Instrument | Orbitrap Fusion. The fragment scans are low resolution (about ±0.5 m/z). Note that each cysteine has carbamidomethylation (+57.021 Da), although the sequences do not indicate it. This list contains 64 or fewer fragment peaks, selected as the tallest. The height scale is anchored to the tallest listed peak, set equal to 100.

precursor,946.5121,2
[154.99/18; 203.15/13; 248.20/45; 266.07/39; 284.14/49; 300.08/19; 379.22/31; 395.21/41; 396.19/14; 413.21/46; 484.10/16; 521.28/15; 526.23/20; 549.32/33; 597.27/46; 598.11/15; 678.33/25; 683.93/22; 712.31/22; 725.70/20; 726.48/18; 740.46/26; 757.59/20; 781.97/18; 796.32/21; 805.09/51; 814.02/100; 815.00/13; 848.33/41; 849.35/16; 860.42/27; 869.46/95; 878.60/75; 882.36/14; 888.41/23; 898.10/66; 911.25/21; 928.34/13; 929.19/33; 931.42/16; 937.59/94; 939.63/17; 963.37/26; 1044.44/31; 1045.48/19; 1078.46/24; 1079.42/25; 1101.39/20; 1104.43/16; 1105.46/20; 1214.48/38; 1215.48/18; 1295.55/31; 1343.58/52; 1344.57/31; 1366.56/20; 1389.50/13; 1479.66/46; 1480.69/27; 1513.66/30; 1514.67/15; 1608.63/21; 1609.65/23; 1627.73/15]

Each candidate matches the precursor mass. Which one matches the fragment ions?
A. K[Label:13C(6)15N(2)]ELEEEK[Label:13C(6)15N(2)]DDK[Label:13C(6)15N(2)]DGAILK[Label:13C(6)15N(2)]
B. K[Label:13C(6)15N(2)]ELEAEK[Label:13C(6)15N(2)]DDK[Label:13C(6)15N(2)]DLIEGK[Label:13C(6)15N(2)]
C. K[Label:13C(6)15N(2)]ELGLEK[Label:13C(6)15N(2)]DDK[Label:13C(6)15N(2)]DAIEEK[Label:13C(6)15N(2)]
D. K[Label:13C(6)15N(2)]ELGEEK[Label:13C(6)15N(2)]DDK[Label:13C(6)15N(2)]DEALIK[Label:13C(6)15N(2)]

The answer is C.

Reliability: confident
Marked peaks:
y1	154.99
b2	266.07
y2	284.14
b3	379.22
y3	413.21
a5	521.28
y4	526.23
b5	549.32
y5	597.27
y5 iso1	598.11
b6	678.33
b12^2	683.93
y6	712.31
b13^2	740.46
y13^2	757.59
b7-H2O	796.32
b14^2 or y14-H2O^2	805.09
y14^2	814.02
y7	848.33
y7 iso1	849.35
b15^2 or y15-H2O^2	869.46
y15^2	878.60
p-H2O^2	937.59
y8	963.37
b9	1044.44
b9 iso1	1045.48
y9	1078.46
y10	1214.48
y10 iso1	1215.48
b11	1295.55
y11	1343.58
y11 iso1	1344.57
b12	1366.56
b13	1479.66
b13 iso1	1480.69
y13	1513.66
y13 iso1	1514.67
y14-NH3	1609.65